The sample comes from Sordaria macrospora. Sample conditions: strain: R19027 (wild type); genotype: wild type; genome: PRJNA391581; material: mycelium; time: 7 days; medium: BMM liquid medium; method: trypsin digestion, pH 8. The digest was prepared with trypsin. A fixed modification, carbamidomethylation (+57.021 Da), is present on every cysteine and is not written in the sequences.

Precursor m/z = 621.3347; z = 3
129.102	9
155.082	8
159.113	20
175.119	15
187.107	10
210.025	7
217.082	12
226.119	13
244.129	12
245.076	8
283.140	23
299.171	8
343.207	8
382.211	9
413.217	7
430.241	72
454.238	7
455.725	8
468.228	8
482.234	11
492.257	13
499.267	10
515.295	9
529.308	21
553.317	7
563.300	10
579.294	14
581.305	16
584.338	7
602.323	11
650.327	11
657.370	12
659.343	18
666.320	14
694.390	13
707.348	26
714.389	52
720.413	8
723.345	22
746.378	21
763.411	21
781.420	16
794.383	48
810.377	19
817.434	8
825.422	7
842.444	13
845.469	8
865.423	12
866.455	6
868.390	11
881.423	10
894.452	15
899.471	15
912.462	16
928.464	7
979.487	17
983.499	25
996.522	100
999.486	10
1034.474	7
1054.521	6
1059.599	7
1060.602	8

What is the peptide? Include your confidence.
1) SVGLQVGPQPGQGQVPASR 99%

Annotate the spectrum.
155.082  int(GP)
159.113  a2
175.119  y1
187.107  b2
226.119  b3-18
244.129  b3
283.140  int(GPQ)
299.171  int(GLQ)
382.211  int(QVGP)
413.217  y4-17
430.241  y4
529.308  y5
584.338  b6
602.323  y12-18(2+)
657.370  y6
714.389  y7
720.413  b8-18
825.422  y8-17
842.444  y8
899.471  y9
979.487  y10-17
996.522  y10

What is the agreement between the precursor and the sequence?
The m/z should be 621.3341 in theory, so the error is +0.9 ppm.

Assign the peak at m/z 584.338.
The signal at m/z 584.338 corresponds to b6, namely the first 6 residues (SVGLQV), charge 1+.

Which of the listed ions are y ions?
y1, y4, y5, y6, y7, y8, y9 and y10.

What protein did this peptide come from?
Uncharacterized protein (SMACR_06714, A0A8S8ZWE7), residues 138 to 156.